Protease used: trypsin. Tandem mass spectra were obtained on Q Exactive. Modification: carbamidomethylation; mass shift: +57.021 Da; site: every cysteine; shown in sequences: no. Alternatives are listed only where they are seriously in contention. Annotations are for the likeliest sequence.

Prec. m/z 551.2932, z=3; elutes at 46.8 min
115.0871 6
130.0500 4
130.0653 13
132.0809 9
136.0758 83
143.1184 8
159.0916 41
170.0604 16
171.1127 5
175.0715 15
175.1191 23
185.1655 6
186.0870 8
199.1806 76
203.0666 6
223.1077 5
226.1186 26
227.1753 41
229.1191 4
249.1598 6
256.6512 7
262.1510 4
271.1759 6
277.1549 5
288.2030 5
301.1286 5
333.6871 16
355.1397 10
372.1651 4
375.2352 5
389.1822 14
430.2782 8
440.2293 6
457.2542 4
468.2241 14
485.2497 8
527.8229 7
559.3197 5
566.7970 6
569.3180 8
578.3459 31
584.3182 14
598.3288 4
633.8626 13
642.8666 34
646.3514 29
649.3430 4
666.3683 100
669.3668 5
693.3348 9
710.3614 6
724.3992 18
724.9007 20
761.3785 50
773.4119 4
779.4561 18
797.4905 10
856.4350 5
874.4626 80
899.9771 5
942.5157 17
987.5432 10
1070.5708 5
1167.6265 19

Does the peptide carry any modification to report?
Negative.

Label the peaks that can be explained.
175.12 -> y1+ +R, 262.15 -> y2+ +S, 375.24 -> y3+ +L, 256.65 -> y4++ +H, 569.32 -> y5+ +G, 666.37 -> y6+ +P, 333.69 -> y6++, 779.46 -> y7+ +L, 942.52 -> y8+ +Y, 1070.57 -> y9+ +Q, 1167.63 -> y10+ +P, 584.32 -> y10++, 301.13 -> b3+ +WGG, 372.17 -> b4+ +A, 485.25 -> b5+ +L, 710.36 -> b7+ +PQ, 649.34 -> y6-NH3+, 724.40 -> y14-H2O++, 693.33 -> b7-NH3+, 457.25 -> a5+, 186.09 -> internal-GGA, 389.18 -> internal-PQY, 136.08 -> immonium Y, 159.09 -> immonium W, 724.90 -> y14-H2O++ 13C

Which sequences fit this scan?
WGGALPQYLPGHLSR
Confidence in the match: confident
Competing matches: n/a

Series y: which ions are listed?
y1, y2, y3, y4, y5, y6, y7, y8, y9 and y10.